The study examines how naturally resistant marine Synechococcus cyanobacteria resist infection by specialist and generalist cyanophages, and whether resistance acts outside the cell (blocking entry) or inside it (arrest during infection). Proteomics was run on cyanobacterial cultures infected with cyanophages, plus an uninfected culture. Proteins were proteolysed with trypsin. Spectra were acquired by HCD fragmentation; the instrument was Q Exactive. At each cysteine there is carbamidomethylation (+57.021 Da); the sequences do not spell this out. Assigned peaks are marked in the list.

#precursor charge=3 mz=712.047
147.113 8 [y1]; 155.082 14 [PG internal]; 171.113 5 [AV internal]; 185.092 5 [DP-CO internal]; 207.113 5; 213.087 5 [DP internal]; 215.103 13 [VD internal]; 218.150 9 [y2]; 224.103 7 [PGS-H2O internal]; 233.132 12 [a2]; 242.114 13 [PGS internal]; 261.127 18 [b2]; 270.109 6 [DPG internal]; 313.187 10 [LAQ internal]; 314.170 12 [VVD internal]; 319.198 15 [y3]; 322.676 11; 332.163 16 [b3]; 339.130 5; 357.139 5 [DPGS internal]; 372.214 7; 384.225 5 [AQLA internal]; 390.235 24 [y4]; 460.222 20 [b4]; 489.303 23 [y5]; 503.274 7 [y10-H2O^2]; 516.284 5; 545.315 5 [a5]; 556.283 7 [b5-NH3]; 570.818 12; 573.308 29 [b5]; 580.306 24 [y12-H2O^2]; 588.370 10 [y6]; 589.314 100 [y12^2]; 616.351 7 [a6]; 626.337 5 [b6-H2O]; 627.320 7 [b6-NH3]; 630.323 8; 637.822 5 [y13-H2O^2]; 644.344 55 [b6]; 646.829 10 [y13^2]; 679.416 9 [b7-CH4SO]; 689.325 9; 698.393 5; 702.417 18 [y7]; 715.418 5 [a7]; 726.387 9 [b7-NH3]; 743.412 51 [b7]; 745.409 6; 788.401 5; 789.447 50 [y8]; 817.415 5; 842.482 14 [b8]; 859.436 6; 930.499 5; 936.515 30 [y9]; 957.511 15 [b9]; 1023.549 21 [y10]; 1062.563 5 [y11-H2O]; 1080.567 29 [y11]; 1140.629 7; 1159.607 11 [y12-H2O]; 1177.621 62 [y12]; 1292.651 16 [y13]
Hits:
- M[Oxidation]LAQLAVVDPGSFSNVVATAK (secure, 99%)
Modified residues: oxidation on M1; Molecular formula: C94H156N24O30S; Share of listed intensity explained: 90%; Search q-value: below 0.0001; Stretches of unproven order: M1-L2